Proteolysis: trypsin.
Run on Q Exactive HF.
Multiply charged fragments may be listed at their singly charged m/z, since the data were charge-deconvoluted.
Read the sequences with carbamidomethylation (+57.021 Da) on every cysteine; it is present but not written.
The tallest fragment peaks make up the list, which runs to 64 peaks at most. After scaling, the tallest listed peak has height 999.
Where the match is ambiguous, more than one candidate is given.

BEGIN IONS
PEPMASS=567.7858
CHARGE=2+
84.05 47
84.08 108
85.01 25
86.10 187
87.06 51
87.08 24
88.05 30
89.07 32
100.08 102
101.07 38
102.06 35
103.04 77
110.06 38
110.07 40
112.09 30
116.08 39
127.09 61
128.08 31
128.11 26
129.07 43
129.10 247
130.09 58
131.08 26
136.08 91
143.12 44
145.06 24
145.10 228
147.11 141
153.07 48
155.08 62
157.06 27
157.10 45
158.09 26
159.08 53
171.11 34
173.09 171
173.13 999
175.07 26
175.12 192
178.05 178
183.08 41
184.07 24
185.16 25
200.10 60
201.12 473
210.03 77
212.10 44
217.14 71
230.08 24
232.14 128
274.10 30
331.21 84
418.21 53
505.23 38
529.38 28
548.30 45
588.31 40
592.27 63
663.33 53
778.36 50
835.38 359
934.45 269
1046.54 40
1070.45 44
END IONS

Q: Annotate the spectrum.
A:
- y1, 147.11
- y5, 548.30
- y6, 663.33
- y7, 778.36
- y8, 835.38
- y9, 934.45
- b2, 201.12
- y1-H2O, 129.10
- y1-NH3, 130.09
- a2, 173.13
- int(VG), 157.10
- int(DN), 230.08
- K-NH3 immonium, 84.08
- L/I immonium, 86.10
- N immonium, 87.06

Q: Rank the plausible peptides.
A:
#1 SIVGDDNSTVK - 0.99

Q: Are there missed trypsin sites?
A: Zero.

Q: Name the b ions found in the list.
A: b2.